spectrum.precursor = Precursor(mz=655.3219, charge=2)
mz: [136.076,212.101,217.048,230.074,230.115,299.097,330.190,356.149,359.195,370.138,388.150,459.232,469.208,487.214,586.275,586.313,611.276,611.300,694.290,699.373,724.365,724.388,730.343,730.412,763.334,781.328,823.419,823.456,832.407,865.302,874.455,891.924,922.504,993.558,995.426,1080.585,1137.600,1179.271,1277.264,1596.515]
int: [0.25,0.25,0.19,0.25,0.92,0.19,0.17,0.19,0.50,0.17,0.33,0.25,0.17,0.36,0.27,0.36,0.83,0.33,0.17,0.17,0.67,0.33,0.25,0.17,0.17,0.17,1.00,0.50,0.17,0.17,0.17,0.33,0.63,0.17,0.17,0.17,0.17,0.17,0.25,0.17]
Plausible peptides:
  (+57.02)-DGSAVVLGYTDR 75%
  D(+57.02)GSAVVLGYTDR 10%
The site of the modification is ambiguous.
Precursor neutral mass: 1308.629 Da
Peak annotations, taking the likeliest candidate: 136.076 imm. Y; 230.074 b2+; 299.097 b3-H2O+; 370.138 b4-H2O+; 388.150 b4+; 469.208 b5-H2O+; 487.214 b5+; 586.275 b6+; 611.276 y5+; 699.373 b7+; 724.365 y6+; 823.419 y7+; 922.504 y8+; 1080.585 y10+; 1137.600 y11+

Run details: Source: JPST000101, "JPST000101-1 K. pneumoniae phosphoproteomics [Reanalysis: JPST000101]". Organism(s): Klebsiella pneumoniae. Protease used: trypsin. Spectra were acquired on TripleTOF 5600.